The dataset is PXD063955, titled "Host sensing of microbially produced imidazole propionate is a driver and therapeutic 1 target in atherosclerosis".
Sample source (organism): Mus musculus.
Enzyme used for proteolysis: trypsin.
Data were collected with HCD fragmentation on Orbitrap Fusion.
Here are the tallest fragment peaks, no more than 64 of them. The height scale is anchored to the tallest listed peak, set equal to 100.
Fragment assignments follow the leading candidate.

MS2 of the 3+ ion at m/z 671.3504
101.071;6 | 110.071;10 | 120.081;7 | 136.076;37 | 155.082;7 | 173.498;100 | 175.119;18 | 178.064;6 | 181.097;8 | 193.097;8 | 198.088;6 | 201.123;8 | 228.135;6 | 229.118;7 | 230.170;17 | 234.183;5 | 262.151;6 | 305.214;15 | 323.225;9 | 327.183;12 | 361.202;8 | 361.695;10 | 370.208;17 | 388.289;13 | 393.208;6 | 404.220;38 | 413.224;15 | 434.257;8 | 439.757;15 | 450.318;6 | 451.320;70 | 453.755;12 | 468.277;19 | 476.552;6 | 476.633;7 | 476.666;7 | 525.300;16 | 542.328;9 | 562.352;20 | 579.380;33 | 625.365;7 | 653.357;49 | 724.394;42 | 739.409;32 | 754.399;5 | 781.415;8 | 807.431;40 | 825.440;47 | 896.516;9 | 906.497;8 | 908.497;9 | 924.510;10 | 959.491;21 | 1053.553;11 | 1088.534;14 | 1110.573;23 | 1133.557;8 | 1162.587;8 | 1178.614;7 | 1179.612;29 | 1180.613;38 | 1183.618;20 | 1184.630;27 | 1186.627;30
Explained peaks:
mz,ion
451.32,y1
579.38,y2
739.41,y3
370.21,y3²⁺
959.49,y5
1088.53,y6
468.28,b1
525.30,b2
653.36,b3
724.39,b4
825.44,b5
924.51,b6
1053.55,b7
1110.57,b8
562.35,y2-NH3
361.70,y3-NH3²⁺
807.43,b5-H2O
906.50,b6-H2O
625.37,a3
896.52,a6
201.12,int(TV)
229.12,int(VE)
101.07,Imm-Q
136.08,Imm-Y
305.21,cleaved tag
Matches:
  (tmtpro)-YGQATVEGYC(cam)QK(tmtpro), probability 99%
Elemental formula: C76[13C]14H140N18[15N]4O27S | Mass error: -1.8 ppm | Protein: Phosphoacetylglucosamine mutase (Pgm3, Q9CYR6) | Position in protein: 175-186 | Species: Mus musculus